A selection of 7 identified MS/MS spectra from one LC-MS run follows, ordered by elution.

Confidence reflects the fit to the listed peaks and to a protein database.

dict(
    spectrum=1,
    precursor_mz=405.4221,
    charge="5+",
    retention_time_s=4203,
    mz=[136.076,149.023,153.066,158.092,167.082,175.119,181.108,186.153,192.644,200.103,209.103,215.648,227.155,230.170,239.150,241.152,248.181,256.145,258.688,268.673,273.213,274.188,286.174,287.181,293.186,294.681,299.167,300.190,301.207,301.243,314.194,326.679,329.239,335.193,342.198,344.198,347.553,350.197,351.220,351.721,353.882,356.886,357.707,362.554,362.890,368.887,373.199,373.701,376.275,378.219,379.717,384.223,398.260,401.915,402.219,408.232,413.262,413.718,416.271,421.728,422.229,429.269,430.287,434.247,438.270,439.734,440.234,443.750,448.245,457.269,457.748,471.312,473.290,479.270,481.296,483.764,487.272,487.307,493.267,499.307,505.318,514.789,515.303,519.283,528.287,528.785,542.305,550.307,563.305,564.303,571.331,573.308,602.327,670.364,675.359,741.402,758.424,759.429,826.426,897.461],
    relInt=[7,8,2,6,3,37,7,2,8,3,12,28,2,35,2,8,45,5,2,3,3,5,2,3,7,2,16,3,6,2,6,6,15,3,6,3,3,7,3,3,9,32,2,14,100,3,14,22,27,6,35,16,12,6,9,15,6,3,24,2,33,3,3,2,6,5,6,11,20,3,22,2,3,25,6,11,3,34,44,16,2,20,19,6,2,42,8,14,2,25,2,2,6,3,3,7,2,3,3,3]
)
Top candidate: (tmt)-AQREEAAAAHAQEVRR via the M+1 peak [99%]
Neutral mass: 2022.074 Da (M+1 peak)
Annotation:
- 158.092: y1-NH3
- 175.119: y1
- 215.648: y3²⁺
- 230.170: cleaved tag
- 273.213: a1
- 293.186: b3²⁺
- 299.167: y7³⁺
- 301.207: b1
- 314.194: y2-NH3
- 335.193: y5-H2O²⁺
- 344.198: y5²⁺
- 357.707: b4²⁺
- 379.717: y6²⁺
- 413.262: y3-NH3
- 413.718: b5-NH3²⁺
- 422.229: b5²⁺
- 429.269: b2
- 430.287: y3
- 439.734: y7-NH3²⁺
- 440.234: y7-NH3²⁺ isotope
- 448.245: y7²⁺
- 457.748: b6²⁺
- 483.764: y8²⁺
- 493.267: b7²⁺
- 519.283: y9²⁺
- 528.785: b8²⁺
- 542.305: y4-NH3
- 564.303: b9²⁺
- 670.364: y5-NH3
- 741.402: y6-NH3
- 758.424: y6
- 759.429: y6 isotope
- 826.426: b5-NH3
- 897.461: b6-NH3

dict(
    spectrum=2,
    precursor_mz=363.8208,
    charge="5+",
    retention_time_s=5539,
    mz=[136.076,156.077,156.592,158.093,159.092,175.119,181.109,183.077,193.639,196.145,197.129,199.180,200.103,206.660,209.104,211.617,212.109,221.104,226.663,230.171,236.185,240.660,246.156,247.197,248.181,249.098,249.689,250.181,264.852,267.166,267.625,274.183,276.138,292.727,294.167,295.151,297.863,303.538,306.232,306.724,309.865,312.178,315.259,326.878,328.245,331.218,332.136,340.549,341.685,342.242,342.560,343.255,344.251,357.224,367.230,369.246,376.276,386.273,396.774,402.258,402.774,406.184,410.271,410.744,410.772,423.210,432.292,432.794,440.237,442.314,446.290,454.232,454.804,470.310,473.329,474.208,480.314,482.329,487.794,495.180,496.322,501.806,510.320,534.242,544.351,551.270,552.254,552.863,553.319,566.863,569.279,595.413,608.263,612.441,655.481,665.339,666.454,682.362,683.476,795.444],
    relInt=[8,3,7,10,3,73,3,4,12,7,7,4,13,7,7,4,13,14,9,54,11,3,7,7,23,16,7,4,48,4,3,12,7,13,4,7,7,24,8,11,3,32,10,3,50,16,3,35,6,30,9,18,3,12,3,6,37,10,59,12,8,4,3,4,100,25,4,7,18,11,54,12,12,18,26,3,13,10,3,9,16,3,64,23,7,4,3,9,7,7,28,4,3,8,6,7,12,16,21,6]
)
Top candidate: (tmt)-RIIAHAQLLEQHR via the M+1 peak [99%]
Neutral mass: 1814.068 Da (M+1 peak)
Annotation:
- 156.592: y2²⁺
- 158.093: y1-NH3
- 175.119: y1
- 181.109: internal AH-CO
- 193.639: b1²⁺
- 200.103: internal AQ
- 209.104: internal AH
- 212.109: y3-NH3²⁺
- 230.171: cleaved tag
- 250.181: b2²⁺
- 274.183: b5³⁺
- 276.138: y4-H2O²⁺
- 294.167: y2-H2O
- 295.151: y2-NH3
- 297.863: b6³⁺
- 306.724: b3²⁺
- 312.178: y2
- 340.549: b7³⁺
- 341.685: y5²⁺
- 342.242: b4²⁺
- 386.273: b1
- 402.258: b5-NH3²⁺
- 410.772: b5²⁺
- 423.210: y3-NH3
- 440.237: y3
- 446.290: b6²⁺
- 482.329: b2-NH3
- 501.806: b7-NH3²⁺
- 510.320: b7²⁺
- 551.270: y4-H2O
- 552.254: y4-NH3
- 566.863: b8²⁺
- 569.279: y4
- 595.413: b3-NH3
- 612.441: b3
- 655.481: a4
- 665.339: y5-NH3
- 666.454: b4-NH3
- 682.362: y5
- 683.476: b4
- 795.444: y6

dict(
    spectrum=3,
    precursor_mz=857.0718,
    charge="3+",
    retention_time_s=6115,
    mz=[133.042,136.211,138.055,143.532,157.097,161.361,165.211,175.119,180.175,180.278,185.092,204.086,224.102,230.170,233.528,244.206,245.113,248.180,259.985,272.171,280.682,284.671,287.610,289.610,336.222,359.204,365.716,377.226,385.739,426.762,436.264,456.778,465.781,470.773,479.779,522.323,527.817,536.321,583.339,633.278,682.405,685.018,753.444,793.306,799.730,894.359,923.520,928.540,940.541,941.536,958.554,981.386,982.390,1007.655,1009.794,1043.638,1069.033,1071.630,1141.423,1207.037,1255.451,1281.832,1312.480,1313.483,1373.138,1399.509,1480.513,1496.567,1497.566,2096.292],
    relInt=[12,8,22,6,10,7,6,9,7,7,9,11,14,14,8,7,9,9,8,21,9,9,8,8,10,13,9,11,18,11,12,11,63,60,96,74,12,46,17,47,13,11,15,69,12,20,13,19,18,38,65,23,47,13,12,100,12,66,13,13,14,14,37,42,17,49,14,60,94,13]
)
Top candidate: (tmt)-DRVVATSLPSGGGC(cam)STC(cam)GGC(cam)SPR via the M+2 peak [99%]
Neutral mass: 2568.194 Da (M+2 peak)
Annotation:
- 133.042: imm(C(cam))
- 157.097: internal PS-CO
- 175.119: y1
- 185.092: internal PS
- 230.170: cleaved tag
- 272.171: y2
- 359.204: y3
- 377.226: b5-NH3²⁺
- 385.739: b5²⁺
- 436.264: b6²⁺
- 470.773: b7-H2O²⁺
- 479.779: b7²⁺
- 536.321: b8²⁺
- 583.339: b3-NH3
- 633.278: y6
- 682.405: b4-NH3
- 753.444: b5-NH3
- 793.306: y7
- 894.359: y8
- 940.541: b7-H2O
- 958.554: b7
- 981.386: y9
- 982.390: y9 isotope
- 1043.638: a8
- 1071.630: b8
- 1141.423: y10
- 1255.451: y12
- 1312.480: y13
- 1313.483: y13 isotope
- 1399.509: y14
- 1496.567: y15
- 1497.566: y15 isotope

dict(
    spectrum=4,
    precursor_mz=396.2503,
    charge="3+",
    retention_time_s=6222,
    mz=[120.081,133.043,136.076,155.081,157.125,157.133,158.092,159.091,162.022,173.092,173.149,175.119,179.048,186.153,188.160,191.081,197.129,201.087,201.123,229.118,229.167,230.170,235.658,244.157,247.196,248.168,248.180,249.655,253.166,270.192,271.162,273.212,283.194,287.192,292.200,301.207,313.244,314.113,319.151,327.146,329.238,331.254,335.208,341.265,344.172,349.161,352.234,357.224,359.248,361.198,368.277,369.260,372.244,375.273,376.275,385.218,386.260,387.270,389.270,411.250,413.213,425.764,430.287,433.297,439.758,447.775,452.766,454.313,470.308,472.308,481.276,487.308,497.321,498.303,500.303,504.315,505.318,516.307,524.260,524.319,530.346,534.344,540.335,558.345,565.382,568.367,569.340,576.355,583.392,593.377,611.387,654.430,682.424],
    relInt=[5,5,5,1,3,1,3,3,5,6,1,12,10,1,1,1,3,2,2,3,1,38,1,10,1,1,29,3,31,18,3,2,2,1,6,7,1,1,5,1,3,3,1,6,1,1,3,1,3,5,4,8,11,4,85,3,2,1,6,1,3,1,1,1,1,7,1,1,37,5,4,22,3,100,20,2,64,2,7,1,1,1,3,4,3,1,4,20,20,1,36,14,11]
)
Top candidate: LRVELAEK(tmt) [99%]
Neutral mass: 1185.729 Da
Annotation:
- 173.092: internal AE-CO
- 201.087: internal AE
- 201.123: internal VE-CO
- 229.118: internal VE
- 230.170: cleaved tag
- 244.157: y2-H2O²⁺
- 249.655: b4²⁺
- 253.166: y2²⁺
- 270.192: b2
- 341.265: a3
- 352.234: b3-NH3
- 359.248: y1-NH3
- 369.260: b3
- 376.275: y1
- 385.218: internal RVE
- 470.308: a4
- 481.276: b4-NH3
- 487.308: y2-H2O
- 498.303: b4
- 505.318: y2
- 558.345: y3-H2O
- 576.355: y3
- 583.392: a5
- 593.377: b5-H2O
- 611.387: b5
- 654.430: a6
- 682.424: b6

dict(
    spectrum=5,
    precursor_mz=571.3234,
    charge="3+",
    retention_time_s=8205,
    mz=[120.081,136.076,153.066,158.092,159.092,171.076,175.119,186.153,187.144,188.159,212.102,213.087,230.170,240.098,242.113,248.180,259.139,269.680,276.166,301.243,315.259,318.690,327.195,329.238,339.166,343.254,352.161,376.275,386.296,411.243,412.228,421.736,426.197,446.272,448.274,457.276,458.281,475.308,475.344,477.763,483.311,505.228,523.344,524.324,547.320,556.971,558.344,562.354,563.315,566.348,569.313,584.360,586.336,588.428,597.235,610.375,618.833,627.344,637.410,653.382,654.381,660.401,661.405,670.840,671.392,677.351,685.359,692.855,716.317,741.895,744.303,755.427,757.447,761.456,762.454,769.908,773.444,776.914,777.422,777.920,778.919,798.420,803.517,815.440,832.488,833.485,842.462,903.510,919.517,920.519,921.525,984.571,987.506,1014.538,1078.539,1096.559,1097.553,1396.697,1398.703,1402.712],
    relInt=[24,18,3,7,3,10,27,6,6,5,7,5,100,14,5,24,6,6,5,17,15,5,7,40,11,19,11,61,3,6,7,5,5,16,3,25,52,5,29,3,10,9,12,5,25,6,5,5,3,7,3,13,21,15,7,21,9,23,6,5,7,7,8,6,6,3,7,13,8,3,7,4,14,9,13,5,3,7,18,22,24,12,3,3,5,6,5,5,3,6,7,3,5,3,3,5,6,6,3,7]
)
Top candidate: (tmt)-LDQPDRFSFK(tmt) via the M+1 peak [99%]
Neutral mass: 1710.948 Da (M+1 peak)
Annotation:
- 120.081: imm(F)
- 230.170: cleaved tag
- 315.259: a1
- 343.254: b1
- 376.275: y1
- 448.274: y5-H2O²⁺
- 457.276: y5²⁺
- 458.281: b2
- 477.763: b6²⁺
- 523.344: y2
- 558.344: a3
- 563.315: y7²⁺
- 569.313: b3-NH3
- 586.336: b3
- 610.375: y3
- 618.833: y8-NH3²⁺
- 627.344: y8²⁺
- 757.447: y4
- 798.420: b5

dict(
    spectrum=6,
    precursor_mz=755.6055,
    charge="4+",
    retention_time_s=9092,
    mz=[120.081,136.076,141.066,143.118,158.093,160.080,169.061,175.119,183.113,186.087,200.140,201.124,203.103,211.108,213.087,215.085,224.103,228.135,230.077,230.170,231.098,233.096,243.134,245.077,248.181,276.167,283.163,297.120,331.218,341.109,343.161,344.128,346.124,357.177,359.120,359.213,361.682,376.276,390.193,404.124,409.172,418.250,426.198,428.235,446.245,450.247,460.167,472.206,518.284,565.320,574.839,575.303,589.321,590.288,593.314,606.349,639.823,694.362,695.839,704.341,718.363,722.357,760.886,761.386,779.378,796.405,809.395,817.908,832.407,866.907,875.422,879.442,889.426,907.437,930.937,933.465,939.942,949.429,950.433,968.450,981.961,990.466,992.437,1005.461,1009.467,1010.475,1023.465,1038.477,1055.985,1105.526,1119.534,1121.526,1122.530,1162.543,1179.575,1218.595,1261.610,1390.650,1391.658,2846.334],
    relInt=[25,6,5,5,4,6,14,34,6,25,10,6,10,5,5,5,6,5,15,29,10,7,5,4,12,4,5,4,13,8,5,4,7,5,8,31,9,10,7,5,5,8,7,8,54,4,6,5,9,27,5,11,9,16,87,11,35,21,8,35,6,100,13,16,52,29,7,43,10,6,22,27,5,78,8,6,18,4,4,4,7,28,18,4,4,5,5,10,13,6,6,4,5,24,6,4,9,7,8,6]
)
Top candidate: (tmt)-ESFEGQMTEDNIEVGIC(cam)NEAGFRR via the M+2 peak [99%]
Neutral mass: 3018.393 Da (M+2 peak)
Annotation:
- 120.081: imm(F)
- 158.093: y1-NH3
- 175.119: y1
- 186.087: internal GQ
- 200.140: internal NI-CO
- 203.103: internal TE-CO
- 213.087: internal TE-H2O
- 215.085: internal MT-H2O
- 228.135: internal NI
- 230.077: internal DN
- 230.170: cleaved tag
- 231.098: internal TE
- 233.096: internal MT
- 243.134: internal IE
- 245.077: internal ED
- 331.218: y2
- 341.109: internal EDN-H2O
- 343.161: internal DNI
- 346.124: internal TED
- 357.177: internal NIE
- 359.120: internal EDN
- 359.213: b1
- 404.124: internal C(cam)NE
- 418.250: a2
- 428.235: b2-H2O
- 446.245: b2
- 460.167: internal TEDN
- 472.206: internal EDNI
- 518.284: y4-NH3
- 565.320: a3
- 575.303: b3-H2O
- 589.321: y5-NH3
- 590.288: y10²⁺
- 593.314: b3
- 606.349: y5
- 639.823: y11²⁺
- 694.362: a4
- 704.341: y12²⁺
- 718.363: y6-NH3
- 722.357: b4
- 760.886: y13²⁺
- 761.386: y13²⁺ isotope
- 779.378: b5
- 809.395: y14-NH3²⁺
- 817.908: y14²⁺
- 832.407: y7-NH3
- 866.907: y15-NH3²⁺
- 875.422: y15²⁺
- 879.442: a6
- 889.426: b6-H2O
- 907.437: b6
- 930.937: y16-H2O²⁺
- 939.942: y16²⁺
- 981.961: y17-NH3²⁺
- 990.466: y17²⁺
- 992.437: y8-NH3
- 1009.467: y8
- 1010.475: y8 isotope
- 1038.477: b7
- 1055.985: y18²⁺
- 1105.526: y9-NH3
- 1162.543: y10-NH3
- 1179.575: y10
- 1261.610: y11-NH3
- 1390.650: y12-NH3
- 1391.658: y12-NH3 isotope

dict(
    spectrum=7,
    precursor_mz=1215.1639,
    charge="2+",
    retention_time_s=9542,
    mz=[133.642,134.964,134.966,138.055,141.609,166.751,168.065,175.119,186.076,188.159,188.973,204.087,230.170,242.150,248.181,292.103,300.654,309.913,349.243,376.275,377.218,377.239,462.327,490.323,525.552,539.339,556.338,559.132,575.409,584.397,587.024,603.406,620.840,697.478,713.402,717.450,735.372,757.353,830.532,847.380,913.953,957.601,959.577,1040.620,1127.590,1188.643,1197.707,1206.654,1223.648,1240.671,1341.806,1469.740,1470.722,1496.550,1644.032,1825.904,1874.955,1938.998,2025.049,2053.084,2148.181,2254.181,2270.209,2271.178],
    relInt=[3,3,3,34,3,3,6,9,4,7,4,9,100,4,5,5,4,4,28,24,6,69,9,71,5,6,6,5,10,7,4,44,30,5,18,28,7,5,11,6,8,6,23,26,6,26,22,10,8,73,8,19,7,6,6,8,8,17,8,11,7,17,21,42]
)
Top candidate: (tmt)-FLINLEGGDIREESSYK(tmt) via the M+1 peak [99%]
Neutral mass: 2428.313 Da (M+1 peak)
Annotation:
- 230.170: cleaved tag
- 349.243: a1
- 376.275: y1
- 377.239: b1
- 462.327: a2
- 490.323: b2
- 539.339: y2
- 575.409: a3
- 603.406: b3
- 620.840: y8²⁺
- 713.402: y4
- 717.450: b4
- 735.372: y11²⁺
- 830.532: b5
- 959.577: b6
- 1127.590: y7
- 1188.643: b9
- 1223.648: y8-NH3
- 1240.671: y8
- 1469.740: y11
- 1825.904: y14
- 1938.998: y15

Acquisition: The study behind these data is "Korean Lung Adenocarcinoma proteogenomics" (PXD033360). The sample material stems from Homo sapiens. The sample: material: lung tissue; clinical group: never-smoker lung adenocarcinoma without EGFR or ALK alteration; extract: tryptic peptides, high-pH reversed-phase fraction, global proteome; fraction: 8. The sample was digested using trypsin. Instrument: Q Exactive; fragmentation: HCD.